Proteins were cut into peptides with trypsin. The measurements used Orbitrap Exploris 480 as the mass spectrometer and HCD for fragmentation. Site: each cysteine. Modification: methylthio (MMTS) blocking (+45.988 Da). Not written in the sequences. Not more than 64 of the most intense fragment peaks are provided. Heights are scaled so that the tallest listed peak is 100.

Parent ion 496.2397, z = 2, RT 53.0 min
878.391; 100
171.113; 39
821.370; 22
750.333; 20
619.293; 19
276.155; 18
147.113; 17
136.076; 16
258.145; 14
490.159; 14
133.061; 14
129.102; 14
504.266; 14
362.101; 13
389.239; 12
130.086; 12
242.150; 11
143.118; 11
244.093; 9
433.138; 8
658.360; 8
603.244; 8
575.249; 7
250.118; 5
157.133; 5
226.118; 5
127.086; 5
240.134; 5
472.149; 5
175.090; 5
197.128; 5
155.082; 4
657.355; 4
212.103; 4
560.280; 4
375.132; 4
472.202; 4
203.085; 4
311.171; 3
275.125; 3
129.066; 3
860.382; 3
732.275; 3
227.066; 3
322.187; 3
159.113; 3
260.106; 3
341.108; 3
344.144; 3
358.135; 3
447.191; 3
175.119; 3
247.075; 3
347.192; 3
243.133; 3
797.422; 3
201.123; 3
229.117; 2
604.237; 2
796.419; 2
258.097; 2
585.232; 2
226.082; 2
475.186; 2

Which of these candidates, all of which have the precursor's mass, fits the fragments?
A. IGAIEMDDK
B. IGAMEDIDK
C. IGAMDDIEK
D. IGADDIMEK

C, IGAMDDIEK. Compare the matched b and y ions: 6 for A, 7 for B, 11 for C and 8 for D.

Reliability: 99%
Peak labels: 129.07: int(GA), 129.10: y1-H2O, 130.09: y1-NH3, 143.12: a2, 147.11: y1, 171.11: b2, 175.09: int(AM-CO), 201.12: int(DI-CO), 203.09: int(AM), 229.12: int(DI), 242.15: b3, 243.13: int(IE), 247.08: int(MD), 258.15: y2-H2O, 260.11: int(GAM), 276.16: y2, 344.14: int(DDI), 362.10: int(MDD), 375.13: int(GAMD), 389.24: y3, 433.14: int(AMDD), 475.19: int(MDDI), 504.27: y4, 575.25: a6, 585.23: b6-H2O, 603.24: b6, 619.29: y5, 750.33: y6, 821.37: y7, 860.38: y8-H2O, 878.39: y8